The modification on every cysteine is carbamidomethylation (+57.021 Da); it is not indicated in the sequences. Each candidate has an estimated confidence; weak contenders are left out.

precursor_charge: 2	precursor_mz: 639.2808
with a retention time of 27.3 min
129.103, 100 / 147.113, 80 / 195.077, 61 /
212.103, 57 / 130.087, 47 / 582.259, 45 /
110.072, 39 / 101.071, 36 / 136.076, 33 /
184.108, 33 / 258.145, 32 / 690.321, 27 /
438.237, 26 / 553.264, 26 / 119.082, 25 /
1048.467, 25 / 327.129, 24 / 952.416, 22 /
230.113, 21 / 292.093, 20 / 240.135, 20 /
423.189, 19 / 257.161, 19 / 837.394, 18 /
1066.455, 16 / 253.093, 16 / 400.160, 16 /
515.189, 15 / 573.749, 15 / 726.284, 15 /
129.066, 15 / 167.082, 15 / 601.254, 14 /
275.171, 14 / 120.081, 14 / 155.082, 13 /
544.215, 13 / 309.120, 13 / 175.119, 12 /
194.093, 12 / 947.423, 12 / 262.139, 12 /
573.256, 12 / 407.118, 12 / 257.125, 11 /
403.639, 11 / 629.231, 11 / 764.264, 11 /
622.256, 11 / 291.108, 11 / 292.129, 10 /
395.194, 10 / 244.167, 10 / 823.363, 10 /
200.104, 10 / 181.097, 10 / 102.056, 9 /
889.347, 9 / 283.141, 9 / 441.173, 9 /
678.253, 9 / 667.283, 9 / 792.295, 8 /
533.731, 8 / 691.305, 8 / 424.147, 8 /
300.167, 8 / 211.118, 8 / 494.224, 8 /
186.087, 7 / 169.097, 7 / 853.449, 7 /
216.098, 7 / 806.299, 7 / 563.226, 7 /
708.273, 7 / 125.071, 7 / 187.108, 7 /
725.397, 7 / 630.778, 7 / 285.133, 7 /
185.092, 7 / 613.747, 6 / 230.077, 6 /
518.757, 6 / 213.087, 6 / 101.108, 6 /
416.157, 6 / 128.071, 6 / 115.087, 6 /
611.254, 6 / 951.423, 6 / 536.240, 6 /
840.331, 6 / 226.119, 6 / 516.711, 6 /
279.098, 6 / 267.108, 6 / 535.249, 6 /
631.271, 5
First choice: NPNDFHDYQK, probability 0.99
Backbone bonds with an ion: 9 of 9
From protein: Large ribosomal subunit protein bL9m (mrpl-9, Q95X39)
Residues: 42-51
Measured neutral mass: 1276.547 Da
Order not fixed by the main ion series: none
Fragment matches:
129.103	y1-H2O
147.113	y1
195.077	b2-NH3
212.103	b2
130.087	y1-NH3
582.259	y9++
110.072	immonium H
101.071	immonium Q
136.076	immonium Y
184.108	a2
258.145	y2-NH3
690.321	y5
438.237	y3
553.264	y4
327.129	int(PND)
952.416	y7
257.161	y2-H2O
837.394	y6
1066.455	y8
253.093	int(HD)
400.160	int(DFH)
515.189	int(DFHD)
573.749	y9-NH3++
726.284	int(PNDFHD)
275.171	y2
120.081	immonium F
544.215	int(HDYQ)
309.120	b3-NH3
194.093	b2-H2O
573.256	y9-H2O++
292.129	int(YQ)
441.173	b4
533.731	y8++
424.147	b4-NH3
563.226	int(FHDY)
708.273	b6-NH3
285.133	int(FH)
230.077	int(ND)
101.108	immonium K
416.157	int(HDY)
611.254	int(PNDFH)
536.240	y4-NH3
840.331	b7
279.098	int(DY)
535.249	y4-H2O

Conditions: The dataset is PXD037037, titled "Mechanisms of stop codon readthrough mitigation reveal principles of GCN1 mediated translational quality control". Species listed for the study: Caenorhabditis elegans and Homo sapiens. Enzymatic digestion was performed using trypsin. Fragment spectra were generated by HCD and measured on Q Exactive HF.